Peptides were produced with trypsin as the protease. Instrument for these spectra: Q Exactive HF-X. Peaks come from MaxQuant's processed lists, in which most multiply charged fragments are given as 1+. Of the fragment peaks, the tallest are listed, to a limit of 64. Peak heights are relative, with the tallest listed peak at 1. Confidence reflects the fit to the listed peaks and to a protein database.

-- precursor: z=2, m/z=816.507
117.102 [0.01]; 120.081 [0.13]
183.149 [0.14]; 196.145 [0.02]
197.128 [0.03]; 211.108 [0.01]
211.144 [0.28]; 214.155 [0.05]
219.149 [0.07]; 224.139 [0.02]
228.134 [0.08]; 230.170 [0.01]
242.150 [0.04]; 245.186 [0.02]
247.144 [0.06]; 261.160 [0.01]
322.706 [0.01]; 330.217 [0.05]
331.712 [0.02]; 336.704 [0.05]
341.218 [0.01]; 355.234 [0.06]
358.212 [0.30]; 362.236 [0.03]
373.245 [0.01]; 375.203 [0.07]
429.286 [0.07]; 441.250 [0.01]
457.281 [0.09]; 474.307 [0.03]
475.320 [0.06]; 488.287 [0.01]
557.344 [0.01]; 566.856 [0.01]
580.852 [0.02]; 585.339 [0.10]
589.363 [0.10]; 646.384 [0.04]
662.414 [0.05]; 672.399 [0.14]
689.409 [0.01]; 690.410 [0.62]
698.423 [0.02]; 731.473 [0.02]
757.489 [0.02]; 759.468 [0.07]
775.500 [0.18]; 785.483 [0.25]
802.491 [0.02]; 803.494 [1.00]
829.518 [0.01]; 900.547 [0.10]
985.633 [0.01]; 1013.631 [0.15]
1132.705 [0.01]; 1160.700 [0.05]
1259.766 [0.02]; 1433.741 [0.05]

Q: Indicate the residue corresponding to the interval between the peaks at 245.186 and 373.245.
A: The spacing comes out at 128.059. That corresponds to glutamine (Q), residue mass 128.059.

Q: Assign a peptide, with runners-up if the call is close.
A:
1. (tmtpro)-GLNTIPLFVQLL 99%

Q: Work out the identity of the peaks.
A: 120.081 F immonium | 183.149 internal-IP-CO | 211.144 internal-IP | 214.155 internal-QL-CO | 219.149 internal-FV-CO | 228.134 internal-LN | 242.150 internal-QL | 245.186 y2+ | 247.144 internal-FV | 261.160 internal-LF | 341.218 internal-VQL | 355.234 y3-H2O+ | 358.212 internal-PLF | 362.236 b1+ | 373.245 y3+ | 375.203 internal-FVQ | 457.281 internal-PLFV | 475.320 b2+ | 488.287 internal-LFVQ | 585.339 internal-PLFVQ | 589.363 b3+ | 662.414 a4+ | 672.399 b4-H2O+ | 690.410 b4+ | 698.423 internal-PLFVQL | 775.500 a5+ | 785.483 b5-H2O+ | 803.494 b5+ | 829.518 y7+ | 900.547 b6+ | 985.633 a7+ | 1013.631 b7+ | 1132.705 a8+ | 1160.700 b8+ | 1259.766 b9+

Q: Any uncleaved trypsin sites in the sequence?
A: Count: 0.